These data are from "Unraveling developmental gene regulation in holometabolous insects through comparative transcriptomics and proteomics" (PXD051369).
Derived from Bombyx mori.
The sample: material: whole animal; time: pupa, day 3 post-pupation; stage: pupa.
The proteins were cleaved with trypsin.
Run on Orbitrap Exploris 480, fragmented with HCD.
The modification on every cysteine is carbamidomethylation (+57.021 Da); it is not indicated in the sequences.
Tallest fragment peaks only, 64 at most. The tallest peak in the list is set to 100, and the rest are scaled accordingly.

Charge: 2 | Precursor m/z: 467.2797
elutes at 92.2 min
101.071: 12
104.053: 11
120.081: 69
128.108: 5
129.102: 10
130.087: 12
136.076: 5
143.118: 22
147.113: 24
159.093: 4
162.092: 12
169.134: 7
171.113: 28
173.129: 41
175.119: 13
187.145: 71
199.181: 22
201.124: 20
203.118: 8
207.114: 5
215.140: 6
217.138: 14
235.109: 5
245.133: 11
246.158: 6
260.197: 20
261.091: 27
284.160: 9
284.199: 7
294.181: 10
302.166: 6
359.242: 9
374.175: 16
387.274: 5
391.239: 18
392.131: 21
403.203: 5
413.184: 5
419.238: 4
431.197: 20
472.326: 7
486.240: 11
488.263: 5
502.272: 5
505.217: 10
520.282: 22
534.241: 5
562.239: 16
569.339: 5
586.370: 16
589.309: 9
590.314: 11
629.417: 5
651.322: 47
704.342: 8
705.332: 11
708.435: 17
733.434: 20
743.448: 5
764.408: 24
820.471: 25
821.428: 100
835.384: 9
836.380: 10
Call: LSFNLLAR (prob. 99%)
Mods: none
Error: +0.5 ppm
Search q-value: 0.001
Observed mass: 932.545 Da
Annotation: {"F immonium": 120.081, "a2": 173.129, "y1": 175.119, "b2": 201.124, "y2": 246.158, "y3": 359.242, "y4": 472.326, "y5-NH3": 569.339, "y5": 586.370, "y6": 733.434, "y7": 820.471}
Likely co-fragmented peptide: LGLMEMIK/2 at m/z 467.76, with y1 147.113, b2 171.113, y2 260.197, b3 284.199, y3 391.239, y4 520.282, y5 651.322, y6 764.408, y7 821.428